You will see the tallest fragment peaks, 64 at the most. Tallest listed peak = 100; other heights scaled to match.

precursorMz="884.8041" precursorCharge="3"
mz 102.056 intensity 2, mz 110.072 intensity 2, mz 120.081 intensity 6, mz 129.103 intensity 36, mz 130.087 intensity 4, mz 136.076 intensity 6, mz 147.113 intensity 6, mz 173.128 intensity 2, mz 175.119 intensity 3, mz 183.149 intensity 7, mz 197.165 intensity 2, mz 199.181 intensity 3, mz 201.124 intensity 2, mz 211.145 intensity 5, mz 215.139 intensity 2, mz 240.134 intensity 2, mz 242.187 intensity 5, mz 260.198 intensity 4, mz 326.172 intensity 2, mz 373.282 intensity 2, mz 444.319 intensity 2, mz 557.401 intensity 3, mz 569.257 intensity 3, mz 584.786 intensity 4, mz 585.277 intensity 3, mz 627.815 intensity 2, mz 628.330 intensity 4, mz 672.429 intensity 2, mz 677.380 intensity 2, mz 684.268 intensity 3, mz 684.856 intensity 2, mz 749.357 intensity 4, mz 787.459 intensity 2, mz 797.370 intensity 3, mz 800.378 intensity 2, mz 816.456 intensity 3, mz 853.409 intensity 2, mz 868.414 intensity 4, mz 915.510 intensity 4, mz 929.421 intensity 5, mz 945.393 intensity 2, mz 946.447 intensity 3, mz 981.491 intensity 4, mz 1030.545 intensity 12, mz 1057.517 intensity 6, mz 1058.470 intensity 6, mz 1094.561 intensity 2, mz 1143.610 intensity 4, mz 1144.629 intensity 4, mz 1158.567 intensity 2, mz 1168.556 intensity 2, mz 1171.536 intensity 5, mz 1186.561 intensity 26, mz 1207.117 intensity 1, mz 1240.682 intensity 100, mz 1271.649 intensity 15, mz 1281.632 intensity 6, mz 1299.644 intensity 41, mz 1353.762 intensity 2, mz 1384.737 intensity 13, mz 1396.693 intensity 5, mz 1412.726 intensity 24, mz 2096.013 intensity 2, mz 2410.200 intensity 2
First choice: IKGENEEEKEIIPLDQDDIALLK (confidence 99%)
Monoisotopic mass: 2651.3905 Da | Precursor mass error: -0.0 ppm | Protein's organism: Trypanosoma brucei | Observed mass: 2651.390 Da
Explained peaks:
mz 102.056 intensity 2 "imm E", mz 110.072 intensity 2 "?", mz 120.081 intensity 6 "?", mz 129.103 intensity 36 "y1-H2O", mz 130.087 intensity 4 "y1-NH3", mz 136.076 intensity 6 "?", mz 147.113 intensity 6 "y1", mz 173.128 intensity 2 "?", mz 175.119 intensity 3 "?", mz 183.149 intensity 7 "int IP-CO", mz 197.165 intensity 2 "?", mz 199.181 intensity 3 "?", mz 201.124 intensity 2 "?", mz 211.145 intensity 5 "int IP", mz 215.139 intensity 2 "?", mz 240.134 intensity 2 "?", mz 242.187 intensity 5 "b2", mz 260.198 intensity 4 "y2", mz 326.172 intensity 2 "int PLD", mz 373.282 intensity 2 "y3", mz 444.319 intensity 2 "y4", mz 557.401 intensity 3 "y5", mz 569.257 intensity 3 "int PLDQD", mz 584.786 intensity 4 "?", mz 585.277 intensity 3 "b10-NH3^2", mz 627.815 intensity 2 "?", mz 628.330 intensity 4 "?", mz 672.429 intensity 2 "y6", mz 677.380 intensity 2 "y12^2", mz 684.268 intensity 3 "?", mz 684.856 intensity 2 "?", mz 749.357 intensity 4 "?", mz 787.459 intensity 2 "y7", mz 797.370 intensity 3 "?", mz 800.378 intensity 2 "b7", mz 816.456 intensity 3 "?", mz 853.409 intensity 2 "?", mz 868.414 intensity 4 "?", mz 915.510 intensity 4 "y8", mz 929.421 intensity 5 "b8", mz 945.393 intensity 2 "?", mz 946.447 intensity 3 "?", mz 981.491 intensity 4 "?", mz 1030.545 intensity 12 "y9", mz 1057.517 intensity 6 "b9", mz 1058.470 intensity 6 "?", mz 1094.561 intensity 2 "?", mz 1143.610 intensity 4 "?", mz 1144.629 intensity 4 "?", mz 1158.567 intensity 2 "a10", mz 1168.556 intensity 2 "b10-H2O", mz 1171.536 intensity 5 "?", mz 1186.561 intensity 26 "b10", mz 1207.117 intensity 1 "?", mz 1240.682 intensity 100 "y11", mz 1271.649 intensity 15 "a11", mz 1281.632 intensity 6 "b11-H2O", mz 1299.644 intensity 41 "b11", mz 1353.762 intensity 2 "y12", mz 1384.737 intensity 13 "a12", mz 1396.693 intensity 5 "?", mz 1412.726 intensity 24 "b12", mz 2096.013 intensity 2 "b18", mz 2410.200 intensity 2 "?"

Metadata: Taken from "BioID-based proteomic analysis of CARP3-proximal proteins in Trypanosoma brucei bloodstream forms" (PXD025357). Sample organism: Trypanosoma brucei. Conditions of this sample: material: cells; time: bloodstream form. Digestion: trypsin. Analysis was carried out on Q Exactive. The peak lists were processed by MaxQuant, which moves fragments of known charge to their 1+ m/z.